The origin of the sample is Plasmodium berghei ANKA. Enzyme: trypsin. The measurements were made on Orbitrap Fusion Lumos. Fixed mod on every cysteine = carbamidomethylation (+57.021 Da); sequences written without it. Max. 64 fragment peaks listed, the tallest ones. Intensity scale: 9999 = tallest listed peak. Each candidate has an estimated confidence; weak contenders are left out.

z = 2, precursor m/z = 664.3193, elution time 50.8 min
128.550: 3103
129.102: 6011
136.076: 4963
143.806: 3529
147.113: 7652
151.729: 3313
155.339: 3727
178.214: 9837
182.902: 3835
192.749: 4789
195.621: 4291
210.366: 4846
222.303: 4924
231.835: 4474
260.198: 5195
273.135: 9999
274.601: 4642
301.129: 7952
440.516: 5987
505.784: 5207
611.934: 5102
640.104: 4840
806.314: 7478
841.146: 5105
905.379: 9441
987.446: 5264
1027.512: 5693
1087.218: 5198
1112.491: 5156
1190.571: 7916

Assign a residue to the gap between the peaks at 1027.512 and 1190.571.
Subtraction gives 163.059, which matches the residue mass of tyrosine (Y) (163.063).

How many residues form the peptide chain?
Number of residues: 10.

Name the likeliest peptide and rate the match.
HYDFENVYIK
Confidence: 0.99

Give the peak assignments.
- 129.10: y1-H2O
- 136.08: Imm-Y
- 147.11: y1
- 260.20: y2
- 273.14: a2
- 301.13: b2
- 806.31: b6
- 905.38: b7
- 1027.51: y8
- 1190.57: y9